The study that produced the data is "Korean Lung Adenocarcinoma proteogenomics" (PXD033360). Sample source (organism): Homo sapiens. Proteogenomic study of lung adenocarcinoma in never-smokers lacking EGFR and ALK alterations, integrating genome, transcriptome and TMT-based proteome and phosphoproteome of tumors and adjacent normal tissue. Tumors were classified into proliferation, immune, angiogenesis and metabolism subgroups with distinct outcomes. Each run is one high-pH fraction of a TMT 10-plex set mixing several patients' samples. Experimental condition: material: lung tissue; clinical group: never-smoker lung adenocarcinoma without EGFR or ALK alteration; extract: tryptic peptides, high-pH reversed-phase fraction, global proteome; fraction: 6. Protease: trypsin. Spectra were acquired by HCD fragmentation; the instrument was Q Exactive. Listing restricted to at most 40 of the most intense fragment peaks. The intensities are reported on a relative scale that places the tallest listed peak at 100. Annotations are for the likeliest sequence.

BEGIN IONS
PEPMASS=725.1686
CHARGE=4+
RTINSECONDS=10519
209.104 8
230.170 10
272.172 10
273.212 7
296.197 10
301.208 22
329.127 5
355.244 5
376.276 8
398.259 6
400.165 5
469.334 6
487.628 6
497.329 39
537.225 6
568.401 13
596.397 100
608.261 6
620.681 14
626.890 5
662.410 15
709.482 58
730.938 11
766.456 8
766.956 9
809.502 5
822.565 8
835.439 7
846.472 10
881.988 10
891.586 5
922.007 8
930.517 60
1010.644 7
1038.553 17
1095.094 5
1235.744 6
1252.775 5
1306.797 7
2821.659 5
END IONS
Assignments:
mz,ion
209.104,internal AH
230.170,whole tag
272.172,y2
273.212,a1
296.197,internal PVV
301.208,b1
329.127,internal PAC[Carbamidomethyl]
398.259,b2
400.165,internal PAC[Carbamidomethyl]A
469.334,a3
487.628,y13(3+)
497.329,b3
537.225,internal PAC[Carbamidomethyl]AH
568.401,a4
596.397,b4
608.261,internal PAC[Carbamidomethyl]AHA
620.681,y17(3+)
626.890,y11(2+)
662.410,y12(2+)
709.482,b5
730.938,y13(2+)
766.456,y14(2+)
766.956,y14(2+) isotope
809.502,y7-NH3
822.565,b6
846.472,y15(2+)
881.988,y16(2+)
891.586,b7-H2O
922.007,y17-NH3(2+)
930.517,y17(2+)
1010.644,y9
1038.553,y19(2+)
1095.094,y20(2+)
1235.744,y11-NH3
1252.775,y11
Leading candidate: [TMT6plex]-APVVLLSEPAC[Carbamidomethyl]AHALEALATLLRPR
Match confidence: 99%
Modifications: a TMT 6/10/11-plex tag on the N-terminus and carbamidomethylation on C11
Formula: C127[13C]4H222N35[15N]O35S
Error: -2.4 ppm
Cleavages seen: 15 of 24
Taxon: Homo sapiens
Measured neutral mass: 2896.645 Da
Order not fixed by the main ion series: S7-E8, L15-E16, A17-R23, P24-R25